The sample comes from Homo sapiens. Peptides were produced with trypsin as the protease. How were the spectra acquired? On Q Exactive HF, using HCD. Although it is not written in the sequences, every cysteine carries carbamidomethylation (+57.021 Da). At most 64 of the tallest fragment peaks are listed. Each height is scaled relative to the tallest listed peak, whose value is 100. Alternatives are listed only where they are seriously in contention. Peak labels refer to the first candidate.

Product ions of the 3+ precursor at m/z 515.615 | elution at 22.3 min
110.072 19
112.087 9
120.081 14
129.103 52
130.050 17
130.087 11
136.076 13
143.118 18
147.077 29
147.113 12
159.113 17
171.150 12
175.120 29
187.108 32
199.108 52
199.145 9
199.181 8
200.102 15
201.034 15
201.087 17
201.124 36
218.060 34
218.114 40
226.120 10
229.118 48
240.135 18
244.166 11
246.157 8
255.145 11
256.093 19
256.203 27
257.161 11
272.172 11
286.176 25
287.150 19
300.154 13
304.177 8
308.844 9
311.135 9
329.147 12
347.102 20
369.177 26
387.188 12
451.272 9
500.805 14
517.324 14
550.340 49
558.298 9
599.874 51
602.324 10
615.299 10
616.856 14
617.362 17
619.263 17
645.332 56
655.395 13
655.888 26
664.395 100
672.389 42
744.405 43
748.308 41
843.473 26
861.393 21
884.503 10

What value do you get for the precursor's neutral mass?
Neutral mass: 1543.823 Da; formula: (m/z − 1.00728) × 3.

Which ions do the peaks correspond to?
664.395 [y12 2+], 599.874 [y11 2+], 550.340 [y10 2+], 744.405 [y13 2+], 218.060 [b2], 175.120 [y1], 655.888 [y12-NH3 2+], 286.176 [int(VVS)], 347.102 [b3], 500.805 [y9 2+], 655.395 [y12-H2O 2+], 884.503 [y8-NH3], 451.272 [y8 2+], 112.087 [immonium R-NH3]

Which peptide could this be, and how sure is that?
GCEVVVSGKLRGQR, 99%

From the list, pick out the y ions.
y1, y8, y9, y10, y11, y12 and y13.

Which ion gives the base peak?
m/z 664.395 is y12 2+: the last 12 residues (EVVVSGKLRGQR), charge 2+.